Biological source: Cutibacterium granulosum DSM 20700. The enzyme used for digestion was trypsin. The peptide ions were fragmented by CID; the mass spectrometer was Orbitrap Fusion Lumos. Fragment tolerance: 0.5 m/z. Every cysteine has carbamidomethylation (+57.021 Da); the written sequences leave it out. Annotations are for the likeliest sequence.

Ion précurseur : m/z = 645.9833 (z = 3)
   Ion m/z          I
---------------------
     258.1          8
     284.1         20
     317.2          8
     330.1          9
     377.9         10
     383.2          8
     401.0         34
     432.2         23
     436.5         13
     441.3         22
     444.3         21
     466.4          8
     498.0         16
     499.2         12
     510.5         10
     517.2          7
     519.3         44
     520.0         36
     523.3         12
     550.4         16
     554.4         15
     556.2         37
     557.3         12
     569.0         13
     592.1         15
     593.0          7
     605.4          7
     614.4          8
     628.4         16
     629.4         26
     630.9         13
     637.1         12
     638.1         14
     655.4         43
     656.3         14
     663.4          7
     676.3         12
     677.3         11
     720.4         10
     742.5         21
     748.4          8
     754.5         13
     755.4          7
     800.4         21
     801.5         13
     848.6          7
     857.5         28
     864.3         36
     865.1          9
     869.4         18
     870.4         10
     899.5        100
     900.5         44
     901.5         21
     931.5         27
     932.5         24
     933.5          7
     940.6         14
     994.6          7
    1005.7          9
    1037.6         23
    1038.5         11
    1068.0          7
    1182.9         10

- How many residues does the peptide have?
  The peptide is 16 residues long.

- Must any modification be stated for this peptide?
  Modifications to report: none.

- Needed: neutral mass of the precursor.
  1934.928 Da; that is (m/z − 1.00728) times 3.

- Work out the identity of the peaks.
  y3 +HER at 441.3; y4 +D at 556.2; y5 +V at 655.4; y6 +V at 754.5; y6++ at 377.9; y7 +D at 869.4; y8 +A at 940.6; y9 +P at 1037.6; y9++ at 519.3; y10++ +V at 569.0; b6 at 800.4; b6++ at 401.0; b7 +V at 899.5; b10++ +PAD at 592.1; b13++ +VVD at 748.4; b3-NH3 at 383.2; a2 at 258.1; y4 13C at 557.3; y5 13C at 656.3; y6 13C at 755.4; b6 13C at 801.5; y7 13C at 870.4; b7 13C at 900.5; y9 13C at 1038.5

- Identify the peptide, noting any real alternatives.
  WVNRDEVPADVVDHER
Confidence: 0.99
Lower-ranked matches: none close

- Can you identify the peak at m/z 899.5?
  The peak at m/z 899.5 belongs to b7, i.e. the first 7 residues (WVNRDEV), charge 1+.

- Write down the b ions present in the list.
  b6, b7, b10 and b13.

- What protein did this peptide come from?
  Elongation factor Ts (tsf, U1F3E8), residues 187 to 202.

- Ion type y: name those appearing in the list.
  y3, y4, y5, y6, y7, y8, y9 and y10.